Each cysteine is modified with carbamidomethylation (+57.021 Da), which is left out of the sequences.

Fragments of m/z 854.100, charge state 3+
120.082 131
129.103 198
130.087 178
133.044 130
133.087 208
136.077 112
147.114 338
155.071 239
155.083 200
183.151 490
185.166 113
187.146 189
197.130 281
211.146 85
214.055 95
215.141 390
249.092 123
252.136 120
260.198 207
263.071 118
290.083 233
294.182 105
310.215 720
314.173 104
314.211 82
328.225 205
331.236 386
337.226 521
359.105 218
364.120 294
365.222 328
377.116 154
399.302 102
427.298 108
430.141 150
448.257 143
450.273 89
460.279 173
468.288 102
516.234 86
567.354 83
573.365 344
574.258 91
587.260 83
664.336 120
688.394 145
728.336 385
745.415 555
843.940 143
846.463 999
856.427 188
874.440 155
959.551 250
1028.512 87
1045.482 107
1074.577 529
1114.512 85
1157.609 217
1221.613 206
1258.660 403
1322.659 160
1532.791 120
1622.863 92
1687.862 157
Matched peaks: 147.114 is y(1) +K | 260.198 is y(2) +L | 331.236 is y(3) +A | 460.279 is y(4) +E | 573.365 is y(5) +L | 688.394 is y(6) +D | 745.415 is y(7) +G | 846.463 is y(8) +T | 959.551 is y(9) +L | 1074.577 is y(10) +D | 1221.613 is y(11) +M(+15.99) | 1322.659 is y(12) +T | 1532.791 is y(14) +PI | 843.940 is y(16)^2 +PG | 215.141 is b(2) +LT | 328.225 is b(3) +L | 427.298 is b(4) +V | 874.440 is b(8) | 1028.512 is b(10) +PG | 129.103 is y(1)-H2O | 130.087 is y(1)-NH3 | 314.211 is y(3)-NH3 | 1157.609 is y(11)-CH4SO | 1258.660 is y(12)-CH4SO | 197.130 is b(2)-H2O | 310.215 is b(3)-H2O | 856.427 is b(8)-H2O | 187.146 is a(2) | 399.302 is a(4) | 155.083 is PG internal | 183.151 is PI-CO internal | 211.146 is PI internal | 249.092 is TM(+15.99) internal | 252.136 is PGP internal | 263.071 is M(+15.99)D internal | 290.083 is CE internal | 314.173 is LEA internal | 359.105 is CES-H2O internal | 364.120 is TM(+15.99)D internal | 365.222 is PGPI internal | 377.116 is CES internal | 574.258 is PITM(+15.99)D internal | 133.044 is imm. C(cam)
Top candidate: LTLVCESAPGPITM(+15.99)DLTGDLEALK
Est. probability: 0.99
Monoisotopic mass: 2559.2812 Da | Share of listed intensity explained: 77% | Bonds covered: 17 of 23 | Source protein: Rho GDP-dissociation inhibitor 2 (ARHGDIB, P52566) | Residues: 72-95 | Protein's organism: Homo sapiens | Precursor neutral mass: 2559.278 Da | Residues whose order the peaks leave open: L1-T2, C5-A8, P9-G10, P11-I12

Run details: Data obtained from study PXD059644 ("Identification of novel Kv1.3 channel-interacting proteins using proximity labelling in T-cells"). organism=Homo sapiens. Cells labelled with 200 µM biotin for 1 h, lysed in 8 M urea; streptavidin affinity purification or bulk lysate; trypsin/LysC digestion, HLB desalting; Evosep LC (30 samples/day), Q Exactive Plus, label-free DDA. Sample conditions: strain: Jurkat clone E6-1; material: cells; medium: RPMI-1640 with 10% FBS. Proteins were subjected to digestion with trypsin. The peak lists were processed by MaxQuant, which moves fragments of known charge to their 1+ m/z.